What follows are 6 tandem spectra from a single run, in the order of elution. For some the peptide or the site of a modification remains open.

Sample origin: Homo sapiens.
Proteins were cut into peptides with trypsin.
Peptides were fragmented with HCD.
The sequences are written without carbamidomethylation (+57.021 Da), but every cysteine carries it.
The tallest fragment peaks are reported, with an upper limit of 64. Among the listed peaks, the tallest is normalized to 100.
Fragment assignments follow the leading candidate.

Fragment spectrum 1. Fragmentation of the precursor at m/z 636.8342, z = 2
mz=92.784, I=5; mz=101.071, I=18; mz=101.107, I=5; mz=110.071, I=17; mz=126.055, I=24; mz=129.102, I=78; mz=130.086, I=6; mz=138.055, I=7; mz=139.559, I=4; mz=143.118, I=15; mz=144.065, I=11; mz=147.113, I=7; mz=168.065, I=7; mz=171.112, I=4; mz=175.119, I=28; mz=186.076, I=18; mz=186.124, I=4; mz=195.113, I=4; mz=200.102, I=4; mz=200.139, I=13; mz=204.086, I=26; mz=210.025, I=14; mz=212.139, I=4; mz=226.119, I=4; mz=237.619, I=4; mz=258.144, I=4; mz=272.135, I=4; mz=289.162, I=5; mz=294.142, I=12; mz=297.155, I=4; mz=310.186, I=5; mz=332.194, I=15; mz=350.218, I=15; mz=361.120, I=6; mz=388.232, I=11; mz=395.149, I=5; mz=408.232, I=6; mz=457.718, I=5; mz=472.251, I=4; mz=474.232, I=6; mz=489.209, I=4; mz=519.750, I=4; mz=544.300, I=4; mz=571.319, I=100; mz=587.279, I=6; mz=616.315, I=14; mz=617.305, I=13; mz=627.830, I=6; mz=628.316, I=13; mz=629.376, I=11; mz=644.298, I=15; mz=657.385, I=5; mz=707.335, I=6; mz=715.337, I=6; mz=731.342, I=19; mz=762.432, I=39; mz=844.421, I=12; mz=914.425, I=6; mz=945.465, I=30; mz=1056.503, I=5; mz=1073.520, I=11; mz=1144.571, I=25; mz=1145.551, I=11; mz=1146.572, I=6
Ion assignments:
101.071 → imm(Q)
101.107 → a1
175.119 → y1
200.139 → b2
272.135 → y2-NH3
289.162 → y2
310.186 → b3-H2O
388.232 → y3
616.315 → y5
627.830 → prec-H2O^2
628.316 → prec-NH3^2
731.342 → y6
844.421 → y7
945.465 → y8
1056.503 → y9-NH3
1073.520 → y9
1144.571 → y10
Peptide: KAQTLN(+0.98)NNVNR - 0.80; or KAQTLNNN(+0.98)VNR - 0.10; or KAQTLNN(+0.98)NVNR - 0.05
Neutral mass: 1271.654 Da

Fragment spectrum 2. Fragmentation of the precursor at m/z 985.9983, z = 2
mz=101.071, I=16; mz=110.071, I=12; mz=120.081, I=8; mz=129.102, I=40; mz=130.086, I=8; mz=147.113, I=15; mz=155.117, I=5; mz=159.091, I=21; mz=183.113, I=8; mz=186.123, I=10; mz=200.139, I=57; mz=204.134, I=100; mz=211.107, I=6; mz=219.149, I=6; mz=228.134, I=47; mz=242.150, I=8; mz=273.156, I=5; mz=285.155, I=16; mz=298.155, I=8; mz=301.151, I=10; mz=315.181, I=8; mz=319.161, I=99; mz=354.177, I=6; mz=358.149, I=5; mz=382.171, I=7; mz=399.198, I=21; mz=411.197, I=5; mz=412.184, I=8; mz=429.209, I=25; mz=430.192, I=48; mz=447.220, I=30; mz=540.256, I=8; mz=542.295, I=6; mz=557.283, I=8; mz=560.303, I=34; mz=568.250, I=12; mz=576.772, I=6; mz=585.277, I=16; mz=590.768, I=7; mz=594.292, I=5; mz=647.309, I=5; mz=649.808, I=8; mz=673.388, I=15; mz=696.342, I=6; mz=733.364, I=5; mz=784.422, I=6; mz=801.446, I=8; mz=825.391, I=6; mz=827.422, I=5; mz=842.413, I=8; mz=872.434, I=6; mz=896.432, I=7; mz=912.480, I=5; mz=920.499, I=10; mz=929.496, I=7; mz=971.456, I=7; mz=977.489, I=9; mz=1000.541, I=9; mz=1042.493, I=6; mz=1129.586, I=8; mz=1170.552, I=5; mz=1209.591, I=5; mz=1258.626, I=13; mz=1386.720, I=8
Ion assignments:
101.071 → imm(Q)
129.102 → y1-H2O
130.086 → y1-NH3
147.113 → y1
159.091 → imm(W)
186.123 → y2-H2O
200.139 → a2
204.134 → y2
211.107 → b2-NH3
228.134 → b2
242.150 → QL internal
285.155 → b3
301.151 → y3-H2O
315.181 → WK internal
319.161 → y3
358.149 → GNW internal
382.171 → b4-NH3
399.198 → b4
429.209 → y4-H2O
430.192 → y4-NH3
447.220 → y4
557.283 → a5
560.303 → y5
568.250 → b5-NH3
576.772 → b10-H2O^2
585.277 → b5
649.808 → b11^2
673.388 → y6
696.342 → b6-NH3
784.422 → y7-NH3
801.446 → y7
825.391 → b7-NH3
842.413 → b7
872.434 → y15^2
912.480 → y8-NH3
929.496 → y8
971.456 → b8
977.489 → prec-NH3^2
1000.541 → y9
1042.493 → b9
1129.586 → y10
1170.552 → b10
1258.626 → y11
1386.720 → y12
Peptide: NLGNWKEEAQQLLQN(+0.98)GK - 0.99
PTMs: deamidation on N15 | Neutral mass: 1969.982 Da

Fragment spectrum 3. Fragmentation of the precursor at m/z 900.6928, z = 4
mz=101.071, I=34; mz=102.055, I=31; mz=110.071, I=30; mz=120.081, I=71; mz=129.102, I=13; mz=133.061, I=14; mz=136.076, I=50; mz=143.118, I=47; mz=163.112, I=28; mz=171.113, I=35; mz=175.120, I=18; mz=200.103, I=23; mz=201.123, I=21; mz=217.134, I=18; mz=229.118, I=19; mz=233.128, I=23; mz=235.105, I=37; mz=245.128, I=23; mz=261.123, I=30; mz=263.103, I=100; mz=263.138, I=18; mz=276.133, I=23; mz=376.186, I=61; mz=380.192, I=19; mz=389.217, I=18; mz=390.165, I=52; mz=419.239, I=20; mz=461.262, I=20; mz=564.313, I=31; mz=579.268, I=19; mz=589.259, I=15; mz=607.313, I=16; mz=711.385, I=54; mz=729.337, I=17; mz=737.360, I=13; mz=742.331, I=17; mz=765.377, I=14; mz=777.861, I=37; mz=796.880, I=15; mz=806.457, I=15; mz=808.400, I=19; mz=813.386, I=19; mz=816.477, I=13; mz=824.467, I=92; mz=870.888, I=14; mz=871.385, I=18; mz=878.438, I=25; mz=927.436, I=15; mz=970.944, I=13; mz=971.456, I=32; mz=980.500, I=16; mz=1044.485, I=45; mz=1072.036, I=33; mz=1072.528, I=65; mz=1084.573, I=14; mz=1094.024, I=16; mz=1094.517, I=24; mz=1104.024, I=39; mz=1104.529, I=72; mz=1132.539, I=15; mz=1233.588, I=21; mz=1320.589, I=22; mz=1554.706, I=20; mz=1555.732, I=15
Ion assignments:
101.071 → imm(Q)
102.055 → a1
110.071 → imm(H)
120.081 → imm(F)
136.076 → imm(Y)
175.120 → y1
200.103 → AQ internal
201.123 → SL internal
217.134 → PF-CO internal
229.118 → LD internal
233.128 → PY-CO internal
245.128 → PF internal
261.123 → PY internal
380.192 → b3
390.165 → PYE internal
419.239 → y3
461.262 → b8^2
564.313 → b5
579.268 → y4
589.259 → PYEAQ internal
607.313 → b10^2
711.385 → b6
729.337 → y11^2
742.331 → y5
777.861 → y12^2
806.457 → b7-H2O
813.386 → y13^2
824.467 → b7
870.888 → y14^2
871.385 → y14^2+i
927.436 → y15^2
970.944 → y16^2
1044.485 → y17^2
1084.573 → b9
1094.024 → y18^2
1094.517 → y18^2+i
1132.539 → y8
1233.588 → y9
1320.589 → y10
1554.706 → y12
Peptide: EIHLAFLPYEAQVFSLDAPHSTYNLYCPFR as its M+1 isotope - 0.90
PTMs: only the fixed ones | Neutral mass: 3598.742 Da (M+1 peak)

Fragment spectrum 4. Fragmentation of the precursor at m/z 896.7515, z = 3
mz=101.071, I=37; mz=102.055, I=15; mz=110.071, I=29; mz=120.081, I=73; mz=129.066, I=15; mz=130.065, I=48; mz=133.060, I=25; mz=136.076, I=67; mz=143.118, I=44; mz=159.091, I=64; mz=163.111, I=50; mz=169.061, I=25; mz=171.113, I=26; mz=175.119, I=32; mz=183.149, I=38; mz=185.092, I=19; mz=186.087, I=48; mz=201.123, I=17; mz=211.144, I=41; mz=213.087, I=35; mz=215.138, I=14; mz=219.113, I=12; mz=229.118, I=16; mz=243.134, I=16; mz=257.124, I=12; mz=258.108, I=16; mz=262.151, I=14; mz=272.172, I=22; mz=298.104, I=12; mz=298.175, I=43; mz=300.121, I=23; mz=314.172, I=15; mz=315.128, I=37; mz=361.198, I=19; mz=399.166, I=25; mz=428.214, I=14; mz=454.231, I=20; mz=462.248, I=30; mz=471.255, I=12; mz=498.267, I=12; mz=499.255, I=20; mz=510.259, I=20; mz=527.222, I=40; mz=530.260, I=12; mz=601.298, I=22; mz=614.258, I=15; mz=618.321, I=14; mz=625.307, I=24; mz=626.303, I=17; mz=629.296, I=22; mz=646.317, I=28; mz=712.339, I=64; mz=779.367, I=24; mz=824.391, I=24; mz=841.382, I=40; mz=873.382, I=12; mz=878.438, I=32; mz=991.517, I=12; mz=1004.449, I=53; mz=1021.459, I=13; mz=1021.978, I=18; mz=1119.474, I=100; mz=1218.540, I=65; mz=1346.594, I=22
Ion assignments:
101.071 → imm(Q)
102.055 → imm(E)
120.081 → imm(F)
136.076 → imm(Y)
159.091 → imm(W)
169.061 → b2-NH3
175.119 → y1
183.149 → PL-CO internal
185.092 → SP internal
186.087 → b2
201.123 → LS internal
211.144 → PL internal
213.087 → PD internal
215.138 → EL-CO internal
219.113 → AF internal
243.134 → EL internal
258.108 → QE internal
298.104 → b3-NH3
298.175 → PLS internal
300.121 → SPD internal
314.172 → ELA internal
315.128 → b3
361.198 → y2
399.166 → PDW internal
428.214 → b4
462.248 → y3
471.255 → a5
499.255 → b5
527.222 → PDWQ internal
618.321 → a6
625.307 → y4
629.296 → b6-NH3
646.317 → b6
712.339 → y5
841.382 → y6
1004.449 → y7
1021.459 → y16^2
1119.474 → y8
1218.540 → y9
1346.594 → y10
Peptide: GQELAFPLSPDWQVDYESYTWR as its M+1 isotope - 0.90
PTMs: none | Neutral mass: 2687.233 Da (M+1 peak)

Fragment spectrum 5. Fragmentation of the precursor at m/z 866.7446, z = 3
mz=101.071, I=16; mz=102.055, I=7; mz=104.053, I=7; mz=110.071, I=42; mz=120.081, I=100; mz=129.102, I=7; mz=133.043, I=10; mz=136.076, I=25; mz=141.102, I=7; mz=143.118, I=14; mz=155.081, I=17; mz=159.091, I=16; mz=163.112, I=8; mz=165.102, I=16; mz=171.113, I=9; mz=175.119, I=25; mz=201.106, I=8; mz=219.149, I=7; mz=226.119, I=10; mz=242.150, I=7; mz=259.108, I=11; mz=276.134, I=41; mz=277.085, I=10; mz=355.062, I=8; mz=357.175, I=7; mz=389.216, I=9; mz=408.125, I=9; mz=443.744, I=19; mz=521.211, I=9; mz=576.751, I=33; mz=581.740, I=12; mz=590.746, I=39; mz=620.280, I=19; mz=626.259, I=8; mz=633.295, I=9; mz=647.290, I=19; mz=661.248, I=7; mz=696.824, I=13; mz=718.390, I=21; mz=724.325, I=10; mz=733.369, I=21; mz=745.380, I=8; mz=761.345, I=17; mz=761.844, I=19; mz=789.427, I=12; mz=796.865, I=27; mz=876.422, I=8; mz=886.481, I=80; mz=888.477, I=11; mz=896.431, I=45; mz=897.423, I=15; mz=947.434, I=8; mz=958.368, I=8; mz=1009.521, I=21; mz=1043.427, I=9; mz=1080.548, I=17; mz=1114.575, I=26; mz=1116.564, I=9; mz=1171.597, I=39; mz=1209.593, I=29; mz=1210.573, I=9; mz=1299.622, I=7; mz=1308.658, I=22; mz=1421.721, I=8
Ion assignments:
101.071 → imm(Q)
102.055 → imm(E)
104.053 → imm(M)
120.081 → imm(F)
175.119 → y1
226.119 → PAG internal
259.108 → b2-NH3
276.134 → b2
357.175 → QEV internal
389.216 → b3
408.125 → MM(+15.99)E internal
443.744 → y8^2
718.390 → y6
745.380 → b6
789.427 → y7
876.422 → b7
886.481 → y8
1114.575 → y10
1171.597 → y11
Peptide: FQLQEVMM(+15.99)EFQGPMPAGMLIER - 0.80; or FQLQEVM(+15.99)MEFQGPMPAGMLIER - 0.10
Neutral mass: 2597.212 Da

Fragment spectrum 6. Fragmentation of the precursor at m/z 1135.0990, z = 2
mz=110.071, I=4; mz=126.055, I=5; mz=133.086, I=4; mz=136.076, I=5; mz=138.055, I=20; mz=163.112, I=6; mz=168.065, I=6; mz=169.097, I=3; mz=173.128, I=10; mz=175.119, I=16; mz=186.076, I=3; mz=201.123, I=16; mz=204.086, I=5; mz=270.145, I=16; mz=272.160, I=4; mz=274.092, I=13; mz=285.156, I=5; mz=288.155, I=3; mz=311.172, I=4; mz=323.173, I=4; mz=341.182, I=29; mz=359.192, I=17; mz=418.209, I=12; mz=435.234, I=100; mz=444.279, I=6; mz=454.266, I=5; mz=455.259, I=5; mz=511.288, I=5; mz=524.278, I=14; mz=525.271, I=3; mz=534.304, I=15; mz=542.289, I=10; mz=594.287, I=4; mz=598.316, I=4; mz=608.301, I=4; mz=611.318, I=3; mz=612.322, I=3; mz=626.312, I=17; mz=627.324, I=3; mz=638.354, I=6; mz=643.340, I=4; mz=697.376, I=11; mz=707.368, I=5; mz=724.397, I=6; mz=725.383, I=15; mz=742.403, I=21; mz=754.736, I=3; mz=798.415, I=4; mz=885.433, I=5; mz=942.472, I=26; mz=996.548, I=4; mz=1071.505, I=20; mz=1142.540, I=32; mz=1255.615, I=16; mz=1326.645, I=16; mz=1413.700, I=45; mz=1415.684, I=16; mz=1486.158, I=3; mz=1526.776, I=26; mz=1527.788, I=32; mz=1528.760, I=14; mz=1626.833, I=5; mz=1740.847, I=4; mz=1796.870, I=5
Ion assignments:
136.076 → imm(Y)
173.128 → a2
175.119 → y1
201.123 → b2
270.145 → b3-H2O
272.160 → LSA internal
285.156 → LGN internal
288.155 → b3
341.182 → b4-H2O
359.192 → b4
418.209 → y3-NH3
435.234 → y3
454.266 → b5-H2O
511.288 → b6-H2O
534.304 → y4
626.312 → b7-NH3
643.340 → b7
697.376 → y5
724.397 → b8-H2O
725.383 → b8-NH3
742.403 → b8
798.415 → y6
885.433 → y7
942.472 → y8
996.548 → b11-NH3
1071.505 → y9
1142.540 → y10
1255.615 → y11
1326.645 → y12
1413.700 → y13
1526.776 → y14
1527.788 → y14+i
Peptide: SLSALGNVISALAEGSTYVPYR as its M+1 isotope - 0.90
PTMs: none | Neutral mass: 2268.183 Da (M+1 peak)